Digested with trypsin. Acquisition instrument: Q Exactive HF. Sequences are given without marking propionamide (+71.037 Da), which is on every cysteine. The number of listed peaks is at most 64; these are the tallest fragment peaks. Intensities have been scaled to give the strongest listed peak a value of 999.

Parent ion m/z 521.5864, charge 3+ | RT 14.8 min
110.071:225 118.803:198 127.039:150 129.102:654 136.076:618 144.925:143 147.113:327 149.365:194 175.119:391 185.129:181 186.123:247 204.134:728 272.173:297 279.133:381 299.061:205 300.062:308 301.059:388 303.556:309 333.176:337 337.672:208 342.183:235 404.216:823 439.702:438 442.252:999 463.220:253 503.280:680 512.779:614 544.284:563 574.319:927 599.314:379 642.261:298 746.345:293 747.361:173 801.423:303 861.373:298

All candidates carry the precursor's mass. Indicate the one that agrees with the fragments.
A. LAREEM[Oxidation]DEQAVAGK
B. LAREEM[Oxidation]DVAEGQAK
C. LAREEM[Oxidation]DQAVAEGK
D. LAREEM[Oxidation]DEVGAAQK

C. A count of matched b and y ions gives 6 for A, 5 for B, 10 for C and 5 for D.

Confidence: high
Annotated peaks: 129.102 (y1-H2O); 147.113 (y1); 185.129 (b2); 186.123 (y2-H2O); 204.134 (y2); 333.176 (y3); 404.216 (y4); 503.280 (y5); 574.319 (y6); 599.314 (b5); 746.345 (b6); 861.373 (b7)